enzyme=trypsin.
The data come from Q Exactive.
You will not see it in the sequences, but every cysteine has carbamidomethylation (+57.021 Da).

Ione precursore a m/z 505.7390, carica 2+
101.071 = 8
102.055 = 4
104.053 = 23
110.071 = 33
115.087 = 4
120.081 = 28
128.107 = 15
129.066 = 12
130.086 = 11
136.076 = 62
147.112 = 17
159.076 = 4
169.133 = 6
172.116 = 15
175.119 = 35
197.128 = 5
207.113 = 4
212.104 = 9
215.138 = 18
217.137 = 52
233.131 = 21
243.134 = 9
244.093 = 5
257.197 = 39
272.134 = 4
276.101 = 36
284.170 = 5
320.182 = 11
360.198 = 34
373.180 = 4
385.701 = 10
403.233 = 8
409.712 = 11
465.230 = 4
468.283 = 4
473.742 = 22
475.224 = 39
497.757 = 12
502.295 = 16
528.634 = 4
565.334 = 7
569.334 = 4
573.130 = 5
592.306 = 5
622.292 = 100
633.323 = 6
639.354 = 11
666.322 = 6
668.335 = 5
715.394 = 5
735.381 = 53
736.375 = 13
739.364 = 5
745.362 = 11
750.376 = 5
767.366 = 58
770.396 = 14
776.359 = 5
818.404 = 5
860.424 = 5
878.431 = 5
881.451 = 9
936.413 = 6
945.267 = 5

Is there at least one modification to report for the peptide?
Yes. The peptide carries the following: oxidation on M3.

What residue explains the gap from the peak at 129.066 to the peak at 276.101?
The gap is 147.035, which matches methionine (M) with oxidation, residue mass 147.035.

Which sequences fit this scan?
GAM(ox)LFDANR 99%

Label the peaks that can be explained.
175.119: y1+; 360.198: y3+; 475.224: y4+; 622.292: y5+; 735.381: y6+; 129.066: b2+; 276.101: b3+; 272.134: y2-NH3+; 936.413: y8-NH3+; 212.104: b3-CH4SO+; 101.071: a2+; 473.742: precursor-CH4SO++; 104.053: immonium M; 120.081: immonium F

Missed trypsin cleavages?
Missed cleavages: none.

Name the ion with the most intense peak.
m/z 622.292 is assigned as y5+, that is, the last 5 residues (FDANR), charge 1+.

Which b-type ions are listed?
b2 and b3.